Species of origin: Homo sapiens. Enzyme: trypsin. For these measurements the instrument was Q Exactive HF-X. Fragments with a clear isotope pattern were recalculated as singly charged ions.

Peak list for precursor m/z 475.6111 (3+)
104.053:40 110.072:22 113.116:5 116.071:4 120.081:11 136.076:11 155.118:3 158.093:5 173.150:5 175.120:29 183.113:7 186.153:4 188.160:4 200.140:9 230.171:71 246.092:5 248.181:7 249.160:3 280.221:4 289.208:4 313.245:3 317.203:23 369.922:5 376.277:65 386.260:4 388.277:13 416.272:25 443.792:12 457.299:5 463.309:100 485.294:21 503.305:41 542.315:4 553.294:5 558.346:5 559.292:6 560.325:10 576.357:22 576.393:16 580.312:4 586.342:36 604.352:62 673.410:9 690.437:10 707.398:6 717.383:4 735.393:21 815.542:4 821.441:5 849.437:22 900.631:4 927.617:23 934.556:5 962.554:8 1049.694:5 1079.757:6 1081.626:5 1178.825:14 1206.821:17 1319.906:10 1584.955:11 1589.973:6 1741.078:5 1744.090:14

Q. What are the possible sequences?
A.
1. (tmt)-SVSTMNLSK(tmt) 99%

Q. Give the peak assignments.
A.
376.277 y1
463.309 y2
576.393 y3
690.437 y4
317.203 b1
416.272 b2
503.305 b3
604.352 b4
735.393 b5
849.437 b6
673.410 y4-NH3
485.294 b3-H2O
586.342 b4-H2O
717.383 b5-H2O
289.208 a1
388.277 a2
576.357 a4
707.398 a5
821.441 a6
246.092 MN internal
104.053 immonium M
230.171 intact tag